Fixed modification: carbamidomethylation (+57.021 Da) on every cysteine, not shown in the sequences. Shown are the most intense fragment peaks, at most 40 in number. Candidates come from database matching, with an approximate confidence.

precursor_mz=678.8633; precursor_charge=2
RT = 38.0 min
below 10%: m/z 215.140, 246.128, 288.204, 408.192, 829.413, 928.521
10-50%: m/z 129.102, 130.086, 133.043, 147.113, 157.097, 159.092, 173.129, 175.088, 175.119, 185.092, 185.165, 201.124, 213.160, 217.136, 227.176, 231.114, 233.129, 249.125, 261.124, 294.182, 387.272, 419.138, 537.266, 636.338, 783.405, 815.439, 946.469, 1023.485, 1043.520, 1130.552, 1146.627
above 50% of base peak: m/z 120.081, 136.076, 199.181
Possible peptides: {"ILSPYFVNEFK": 0.99}
Modified residues: none
Formula: C67H97N13O17
Precursor mass error: -0.4 ppm
Explained intensity: 63%
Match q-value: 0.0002
Order not shown by the fragments: N8-E9
Ion assignments: 147.11 [y1], 294.18 [y2], 537.27 [y4], 636.34 [y5], 783.41 [y6], 946.47 [y7], 1043.52 [y8], 1130.55 [y9], 227.18 [b2], 129.10 [y1-18], 130.09 [y1-17], 199.18 [a2], 157.10 [internal-SP-28], 173.13 [internal-LS-28], 185.09 [internal-SP], 201.12 [internal-LS], 233.13 [internal-PY-28], 261.12 [internal-PY], 408.19 [internal-PYF], 120.08 [imm F], 136.08 [imm Y]

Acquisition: Proteins were proteolysed with trypsin. Fragmentation by HCD; spectra measured on Q Exactive HF.